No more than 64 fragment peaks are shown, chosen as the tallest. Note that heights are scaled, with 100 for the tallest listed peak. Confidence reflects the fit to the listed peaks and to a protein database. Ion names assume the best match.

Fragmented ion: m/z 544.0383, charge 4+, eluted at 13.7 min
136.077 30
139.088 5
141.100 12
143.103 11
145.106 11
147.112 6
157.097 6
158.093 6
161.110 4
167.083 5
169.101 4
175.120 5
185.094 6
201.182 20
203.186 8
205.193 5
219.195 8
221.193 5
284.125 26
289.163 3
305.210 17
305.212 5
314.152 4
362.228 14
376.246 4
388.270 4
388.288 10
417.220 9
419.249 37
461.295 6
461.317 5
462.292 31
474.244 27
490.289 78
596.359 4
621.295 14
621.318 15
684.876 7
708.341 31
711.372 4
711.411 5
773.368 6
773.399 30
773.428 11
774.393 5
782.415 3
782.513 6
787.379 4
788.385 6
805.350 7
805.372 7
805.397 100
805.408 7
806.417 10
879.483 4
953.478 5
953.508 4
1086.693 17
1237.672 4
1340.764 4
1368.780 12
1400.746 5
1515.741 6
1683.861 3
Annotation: y1 +R = 175.120 | y3 +GG = 289.163 | y5 +GA = 417.220 | y6 +G = 474.244 | y7 +F = 621.318 | y8 +S = 708.341 | y9 +P = 805.397 | y10 +K[iTRAQ8plex] = 1237.672 | y11 +Y = 1400.746 | y14 +PAD = 1683.861 | b1 +[iTRAQ8plex]-G = 362.228 | b2 +G = 419.249 | b3 +A = 490.289 | b6 +PAD = 773.399 | b8 +YK[iTRAQ8plex] = 1368.780 | y1-NH3 = 158.093 | y9-H2O = 787.379 | a3 = 462.292 | internal-PS-CO = 157.097 | internal-PS-H2O = 167.083 | internal-PS = 185.094 | internal-PAD = 284.125 | internal-PADYK[iTRAQ8plex] = 879.483 | Imm-Y = 136.077 | intact tag = 305.212
Peptide call: [iTRAQ8plex]-GGAPADYK[iTRAQ8plex]PSFGGAGGR (very strong, 99%)
Mods: an iTRAQ 8-plex tag on the N-terminus and an iTRAQ 8-plex tag on K8 | Calculated mass: 2172.1537 Da | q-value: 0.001 | Source protein: Plectin/eS10 N-terminal domain-containing protein (Ahy_A03g012680, A0A445DU58) | Location: 144-160 | Taxon: Arachis hypogaea | Neutral mass: 2172.124 Da | Residues the ladder does not order: P4-D6, G13-A14

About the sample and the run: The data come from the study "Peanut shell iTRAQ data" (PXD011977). Sample source (organism): Arachis hypogaea. The sample: run type: fraction series; material: shell; extract: high-pH reversed-phase peptide fraction; itraq channels: mixed treatment conditions. The protease here was trypsin. The experiment used TripleTOF 5600 as its mass spectrometer.